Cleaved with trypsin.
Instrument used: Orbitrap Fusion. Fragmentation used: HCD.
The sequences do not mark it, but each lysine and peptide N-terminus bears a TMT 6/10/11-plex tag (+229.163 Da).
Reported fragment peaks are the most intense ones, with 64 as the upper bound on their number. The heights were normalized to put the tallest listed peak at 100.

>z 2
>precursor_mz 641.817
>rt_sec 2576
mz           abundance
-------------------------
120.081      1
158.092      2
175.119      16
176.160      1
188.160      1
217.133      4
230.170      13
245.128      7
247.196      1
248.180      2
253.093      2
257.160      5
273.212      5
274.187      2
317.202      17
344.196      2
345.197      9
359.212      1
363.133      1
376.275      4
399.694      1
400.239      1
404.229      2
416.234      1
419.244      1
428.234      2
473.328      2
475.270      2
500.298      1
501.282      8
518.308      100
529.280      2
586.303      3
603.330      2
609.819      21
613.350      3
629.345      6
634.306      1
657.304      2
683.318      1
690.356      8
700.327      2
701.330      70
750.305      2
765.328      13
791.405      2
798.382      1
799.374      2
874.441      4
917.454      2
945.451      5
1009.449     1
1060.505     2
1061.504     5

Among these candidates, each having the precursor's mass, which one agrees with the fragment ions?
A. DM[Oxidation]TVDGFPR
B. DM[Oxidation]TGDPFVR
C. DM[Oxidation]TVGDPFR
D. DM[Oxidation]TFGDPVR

Option B.

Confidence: almost certain, 99%
Assigned peaks: imm(F) = 120.081, y1-NH3 = 158.092, y1 = 175.119, int PF-CO = 217.133, intact tag = 230.170, int PF = 245.128, y2-NH3 = 257.160, y2 = 274.187, a1 = 317.202, int PFV = 344.196, b1 = 345.197, y3-NH3 = 404.229, b2-CH4SO = 428.234, y4-H2O = 500.298, y4-NH3 = 501.282, y4 = 518.308, b3-CH4SO = 529.280, b4-CH4SO = 586.303, precursor-CH4SO²⁺ = 609.819, y6 = 690.356, b5-CH4SO = 701.330, b5 = 765.328, y7 = 791.405, b6-CH4SO = 798.382, y8-CH4SO = 874.441, b7-CH4SO = 945.451, b7 = 1009.449